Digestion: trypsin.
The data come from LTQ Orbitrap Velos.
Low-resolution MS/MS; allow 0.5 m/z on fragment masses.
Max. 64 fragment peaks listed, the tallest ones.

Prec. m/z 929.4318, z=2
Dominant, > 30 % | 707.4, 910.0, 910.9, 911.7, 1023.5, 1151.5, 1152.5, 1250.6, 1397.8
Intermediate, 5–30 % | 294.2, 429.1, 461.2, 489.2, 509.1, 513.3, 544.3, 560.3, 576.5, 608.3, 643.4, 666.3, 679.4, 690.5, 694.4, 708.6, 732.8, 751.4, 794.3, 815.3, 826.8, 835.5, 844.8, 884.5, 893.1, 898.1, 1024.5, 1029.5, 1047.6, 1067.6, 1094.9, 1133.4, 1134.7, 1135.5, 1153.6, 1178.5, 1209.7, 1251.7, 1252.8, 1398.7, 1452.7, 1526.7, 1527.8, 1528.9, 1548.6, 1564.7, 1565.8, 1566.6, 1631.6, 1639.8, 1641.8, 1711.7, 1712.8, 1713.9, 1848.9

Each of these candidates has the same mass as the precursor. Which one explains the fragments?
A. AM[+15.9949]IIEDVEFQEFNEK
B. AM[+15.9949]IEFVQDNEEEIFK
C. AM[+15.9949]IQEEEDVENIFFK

Answer: B
Matches among the b and y ions: 6 for A, 15 for B and 6 for C.

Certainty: 99%
Matched peaks: {"294.2": "y2", "794.3": "y6", "1023.5": "y8", "1151.5": "y9", "576.5": "y9(2+)", "1250.6": "y10", "1397.8": "y11", "1526.7": "y12", "1639.8": "y13", "461.2": "b4", "608.3": "b5", "707.4": "b6", "835.5": "b7", "1564.7": "b13", "1711.7": "b14", "679.4": "a6", "1024.5": "y8 iso1", "1152.5": "y9 iso1", "1251.7": "y10 iso1", "1398.7": "y11 iso1", "1527.8": "y12 iso1", "1565.8": "b13 iso1"}